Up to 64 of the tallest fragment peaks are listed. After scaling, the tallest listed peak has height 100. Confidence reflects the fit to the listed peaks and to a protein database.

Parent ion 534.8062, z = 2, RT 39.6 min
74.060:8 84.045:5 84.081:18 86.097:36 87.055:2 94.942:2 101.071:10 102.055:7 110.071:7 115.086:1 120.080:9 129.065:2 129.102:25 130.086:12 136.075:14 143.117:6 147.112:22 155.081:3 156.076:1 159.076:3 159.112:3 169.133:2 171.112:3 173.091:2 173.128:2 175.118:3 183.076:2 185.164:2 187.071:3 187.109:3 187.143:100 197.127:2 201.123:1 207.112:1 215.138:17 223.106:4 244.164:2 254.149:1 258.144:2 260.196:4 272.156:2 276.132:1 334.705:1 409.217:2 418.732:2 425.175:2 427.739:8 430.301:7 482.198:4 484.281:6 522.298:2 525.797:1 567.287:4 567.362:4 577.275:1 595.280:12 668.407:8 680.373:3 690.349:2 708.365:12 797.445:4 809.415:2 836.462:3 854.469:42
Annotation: y1 +K 147.112 | y2 +I 260.196 | y4 +GL 430.301 | y5 +H 567.362 | y6 +T 668.407 | y6^2 334.705 | y7 +E 797.445 | y8 +G 854.469 | y8^2 427.739 | y9^2 +L 484.281 | b2 +TL 215.138 | b3 +G 272.156 | b8 809.415 | y1-H2O 129.102 | y1-NH3 130.086 | y8-H2O 836.462 | y8-H2O^2 418.732 | b2-H2O 197.127 | b3-H2O 254.149 | a1 74.060 | a2 187.143 | a3 244.164 | parent-H2O^2 525.797 | int LG-CO 143.117 | int GE-CO 159.076 | int LG 171.112 | int GE 187.071 | int THGL 409.217 | int GETH 425.175 | Imm-E-H2O 84.045 | Imm-K-NH3 84.081 | Imm-L/I 86.097 | Imm-E 102.055 | Imm-H 110.071
Ranking:
* TLGETHGLIK | confident
Matched intensity: 77%; Measured neutral mass: 1067.598 Da; Residues the ladder does not order: G7-L8

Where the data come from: Calculus (<10 mg) decalcified with EDTA (Tryps-IN protocol); EDTA supernatant and washed pellet fractions digested with trypsin and Lys-C, C18 StageTip cleanup; LC-MS/MS on Orbitrap Q Exactive Plus. Sample details: organism: Homo sapiens; material: dental calculus (archaeological). Protease for the digest: trypsin. Tandem mass spectra were obtained on Q Exactive Plus by means of HCD fragmentation.